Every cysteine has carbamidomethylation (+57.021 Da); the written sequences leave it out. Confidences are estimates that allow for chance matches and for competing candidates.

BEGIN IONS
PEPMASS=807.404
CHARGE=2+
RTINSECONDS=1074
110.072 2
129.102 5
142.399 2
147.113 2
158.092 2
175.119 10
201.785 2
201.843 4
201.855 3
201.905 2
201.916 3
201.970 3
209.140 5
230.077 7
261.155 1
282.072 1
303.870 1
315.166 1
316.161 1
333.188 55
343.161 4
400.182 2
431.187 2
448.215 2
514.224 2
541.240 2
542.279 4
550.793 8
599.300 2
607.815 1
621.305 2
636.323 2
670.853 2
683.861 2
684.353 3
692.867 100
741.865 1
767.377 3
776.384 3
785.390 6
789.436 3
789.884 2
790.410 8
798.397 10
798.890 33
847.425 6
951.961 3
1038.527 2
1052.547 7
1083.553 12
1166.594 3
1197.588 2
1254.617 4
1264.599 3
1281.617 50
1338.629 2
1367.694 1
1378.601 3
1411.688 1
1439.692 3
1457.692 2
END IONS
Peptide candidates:
#1 NDLGNPRGTLQDGTR - 99%
Theoretical neutral mass: 1612.7917 Da; Intensity explained: 84%; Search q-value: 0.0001; Observed mass: 1612.793 Da; Residues whose order the peaks leave open: N1-D2, P6-R7, T9-L10
Peak identities:
* 158.092 = y1-NH3
* 175.119 = y1
* 230.077 = b2
* 315.166 = a3
* 316.161 = y3-NH3
* 333.188 = y3
* 343.161 = b3
* 400.182 = b4
* 431.187 = y4-NH3
* 448.215 = y4
* 514.224 = b5
* 542.279 = y10-NH3++
* 550.793 = y10++
* 599.300 = y11-NH3++
* 607.815 = y11++
* 636.323 = y12++
* 683.861 = y13-H2O++
* 684.353 = y13-NH3++
* 692.867 = y13++
* 741.865 = y14-NH3++
* 767.377 = b7
* 790.410 = y7
* 798.397 = precursor-H2O++
* 798.890 = precursor-NH3++
* 847.425 = y8
* 1038.527 = b10
* 1083.553 = y10-NH3
* 1166.594 = b11
* 1197.588 = y11-NH3
* 1254.617 = y12-NH3
* 1264.599 = b12-NH3
* 1281.617 = b12
* 1338.629 = b13
* 1367.694 = y13-NH3
* 1411.688 = a14
* 1439.692 = b14

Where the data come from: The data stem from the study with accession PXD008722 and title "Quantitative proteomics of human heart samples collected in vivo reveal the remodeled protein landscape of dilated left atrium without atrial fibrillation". Sample species: Homo sapiens. Experimental condition: material: right atrium biopsy; clinical group: mitral valve regurgitation; fraction: 8. The peptides result from digestion with trypsin. Acquired on Q Exactive with HCD.